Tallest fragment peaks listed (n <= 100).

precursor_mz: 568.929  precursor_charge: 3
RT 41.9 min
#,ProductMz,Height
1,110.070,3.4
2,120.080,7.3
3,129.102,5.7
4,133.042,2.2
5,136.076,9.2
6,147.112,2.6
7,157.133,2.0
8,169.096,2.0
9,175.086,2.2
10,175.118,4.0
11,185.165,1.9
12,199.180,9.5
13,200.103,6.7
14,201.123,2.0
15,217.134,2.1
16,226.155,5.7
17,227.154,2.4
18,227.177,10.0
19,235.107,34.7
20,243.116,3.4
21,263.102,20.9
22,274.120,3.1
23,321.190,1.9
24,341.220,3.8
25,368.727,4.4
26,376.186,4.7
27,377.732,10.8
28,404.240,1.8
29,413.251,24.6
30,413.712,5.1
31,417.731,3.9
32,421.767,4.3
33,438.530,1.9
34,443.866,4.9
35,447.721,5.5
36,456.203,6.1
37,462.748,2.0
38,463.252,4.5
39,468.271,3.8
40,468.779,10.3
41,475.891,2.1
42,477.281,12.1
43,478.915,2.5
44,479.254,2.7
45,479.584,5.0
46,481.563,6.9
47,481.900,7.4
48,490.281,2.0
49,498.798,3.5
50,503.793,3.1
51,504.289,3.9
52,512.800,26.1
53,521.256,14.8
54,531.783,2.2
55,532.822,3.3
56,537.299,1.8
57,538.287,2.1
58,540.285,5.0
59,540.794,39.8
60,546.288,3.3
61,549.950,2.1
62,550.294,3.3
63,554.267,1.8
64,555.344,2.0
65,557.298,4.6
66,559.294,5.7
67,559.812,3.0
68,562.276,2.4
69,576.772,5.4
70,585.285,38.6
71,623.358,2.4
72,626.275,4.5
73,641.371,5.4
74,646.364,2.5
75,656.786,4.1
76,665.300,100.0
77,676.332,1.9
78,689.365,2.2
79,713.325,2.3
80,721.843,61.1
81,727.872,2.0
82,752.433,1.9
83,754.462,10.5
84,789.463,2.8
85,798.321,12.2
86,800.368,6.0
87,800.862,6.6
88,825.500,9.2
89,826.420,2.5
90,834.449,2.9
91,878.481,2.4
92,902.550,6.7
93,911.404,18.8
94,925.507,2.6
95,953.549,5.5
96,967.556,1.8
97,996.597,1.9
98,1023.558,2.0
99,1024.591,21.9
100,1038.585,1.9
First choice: DFLC(+57.02)QFC(+57.02)AQRFGR
Confidence in the match: 0.99
Formula: C74H109N23O20S2
Bond coverage: 6 of 12
Order not fixed by the main ion series: D1-F2, C7-G12
Marked peaks: 665.300 is y10++ | 721.843 is y11++ | 585.285 is y9++ | 235.107 is a2 | 263.102 is b2 | 521.256 is y8++ | 481.900 is y11+++ isotope | 120.080 is Imm-F | 481.563 is y11+++ | 447.721 is y7++ | 576.772 is y9-NH3++ | 443.866 is y10+++ | 376.186 is b3 | 656.786 is y10-NH3++ | 175.118 is y1 | 713.325 is y11-NH3++ | 133.042 is Imm-C(cam)

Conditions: Conditions of this sample: run type: standard. Precursor fragmentation: HCD. These are synthetic peptides, not a digest.